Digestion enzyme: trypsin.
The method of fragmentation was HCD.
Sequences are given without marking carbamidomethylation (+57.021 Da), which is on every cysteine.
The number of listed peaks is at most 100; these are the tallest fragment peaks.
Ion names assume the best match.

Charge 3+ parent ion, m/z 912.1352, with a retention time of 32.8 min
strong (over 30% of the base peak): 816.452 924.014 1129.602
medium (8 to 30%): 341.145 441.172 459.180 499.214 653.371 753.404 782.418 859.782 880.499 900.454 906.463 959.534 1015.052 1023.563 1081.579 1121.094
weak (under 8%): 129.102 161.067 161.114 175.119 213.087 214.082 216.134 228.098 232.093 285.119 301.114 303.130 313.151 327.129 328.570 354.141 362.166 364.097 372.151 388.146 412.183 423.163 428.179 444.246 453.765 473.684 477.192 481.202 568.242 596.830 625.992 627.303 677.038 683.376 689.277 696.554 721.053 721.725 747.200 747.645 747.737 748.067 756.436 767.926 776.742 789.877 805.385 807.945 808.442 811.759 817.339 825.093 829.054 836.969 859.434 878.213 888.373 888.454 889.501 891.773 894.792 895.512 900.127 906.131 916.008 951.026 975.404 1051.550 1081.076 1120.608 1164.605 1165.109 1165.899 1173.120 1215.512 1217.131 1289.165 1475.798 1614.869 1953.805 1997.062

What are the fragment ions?
y1 (175.12), int. PN(deam) (213.09), int. SSG-18 (214.08), int. SK (216.13), b3-18 (228.10), int. SSG (232.09), b4-18 (285.12), b4 (303.13), int. SQP (313.15), int. PN(deam)Q (341.15), b5-18 (372.15), int. PN(deam)QA (412.18), int. SPN(deam)Q (428.18), y8^2 (453.77), b6-18 (459.18), b6 (477.19), int. PN(deam)QAS (499.21), y11^2 (596.83), y6 (653.37), b8 (689.28), y15^2 (767.93), y16-17^2 (807.95), y16-17^2 iso1 (808.44), y16^2 (816.45), b9 (817.34), y17^2 (880.50), b10 (888.37), y27^3 (888.45), y8-17 (889.50), precursor-18^3 (906.13), precursor-17^3 (906.46), y18^2 (924.01), y19-17^2 (951.03), y19^2 (959.53), b11 (975.40), y20-17^2 (1015.05), y20^2 (1023.56), y21^2 (1081.08), y21^2 iso1 (1081.58), y22-17^2 (1121.09), y22^2 (1129.60), y23-17^2 (1164.61), y23-17^2 iso1 (1165.11), y23^2 (1173.12), y16-17 (1614.87)

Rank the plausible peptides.
ASSGSSPN(deam)QASKPGATLASQPRPPVQGR (confidence 99%)